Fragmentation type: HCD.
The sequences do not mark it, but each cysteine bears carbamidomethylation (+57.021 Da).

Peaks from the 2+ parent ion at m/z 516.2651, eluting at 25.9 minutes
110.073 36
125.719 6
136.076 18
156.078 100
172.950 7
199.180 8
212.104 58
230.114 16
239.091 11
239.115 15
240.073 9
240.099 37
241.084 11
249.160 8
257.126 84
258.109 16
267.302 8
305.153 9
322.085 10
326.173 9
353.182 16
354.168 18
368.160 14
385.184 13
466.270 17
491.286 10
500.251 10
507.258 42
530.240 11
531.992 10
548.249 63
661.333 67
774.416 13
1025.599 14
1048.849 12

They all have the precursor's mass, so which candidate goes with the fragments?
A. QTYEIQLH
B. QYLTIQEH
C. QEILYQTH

Answer: C

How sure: 99%
Annotation:
| m/z | ion |
|---|---|
| 156.078 | y1 |
| 257.126 | y2 |
| 385.184 | y3 |
| 548.249 | y4 |
| 661.333 | y5 |
| 774.416 | y6 |
| 258.109 | b2 |
| 239.115 | y2-H2O |
| 368.160 | y3-NH3 |
| 530.240 | y4-H2O |
| 240.099 | b2-H2O |
| 241.084 | b2-NH3 |
| 353.182 | b3-H2O |
| 354.168 | b3-NH3 |
| 466.270 | b4-H2O |
| 230.114 | a2 |
| 507.258 | prec-H2O++ |
| 110.073 | immonium H |
| 136.076 | immonium Y |